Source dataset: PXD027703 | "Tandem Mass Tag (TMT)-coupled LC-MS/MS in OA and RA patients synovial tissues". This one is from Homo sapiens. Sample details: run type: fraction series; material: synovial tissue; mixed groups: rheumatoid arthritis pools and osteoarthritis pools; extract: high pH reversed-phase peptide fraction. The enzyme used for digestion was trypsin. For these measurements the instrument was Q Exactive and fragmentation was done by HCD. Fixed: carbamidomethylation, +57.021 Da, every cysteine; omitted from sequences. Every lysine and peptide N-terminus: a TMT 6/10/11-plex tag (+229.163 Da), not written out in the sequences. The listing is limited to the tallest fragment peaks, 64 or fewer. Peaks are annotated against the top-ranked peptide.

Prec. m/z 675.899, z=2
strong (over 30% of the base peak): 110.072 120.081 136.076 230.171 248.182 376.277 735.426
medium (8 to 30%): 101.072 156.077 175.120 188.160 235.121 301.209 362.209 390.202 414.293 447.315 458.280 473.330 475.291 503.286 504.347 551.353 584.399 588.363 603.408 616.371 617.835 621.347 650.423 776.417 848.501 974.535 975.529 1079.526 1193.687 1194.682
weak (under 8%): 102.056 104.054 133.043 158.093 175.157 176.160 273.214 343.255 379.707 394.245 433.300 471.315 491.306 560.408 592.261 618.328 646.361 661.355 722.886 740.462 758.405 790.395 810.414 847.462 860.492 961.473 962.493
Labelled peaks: {"cleaved tag": 230.171, "y1": 376.277, "y4": 735.426, "F immonium": 120.081, "b1": 390.202, "b2": 503.286, "b3": 616.371, "a1": 362.209, "a2": 475.291, "y3-17": 621.347, "b6": 975.529, "y2": 491.306, "C(cam) immonium": 133.043, "b5": 860.492}
Candidates:
  CILPFDK (prob. 95%)
Elemental formula: C57[13C]8H105N11[15N]2O15S
Monoisotopic mass: 1349.7783 Da
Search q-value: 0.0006
Species: Homo sapiens
Precursor neutral mass: 1349.783 Da
Order taken from the database: P4-F5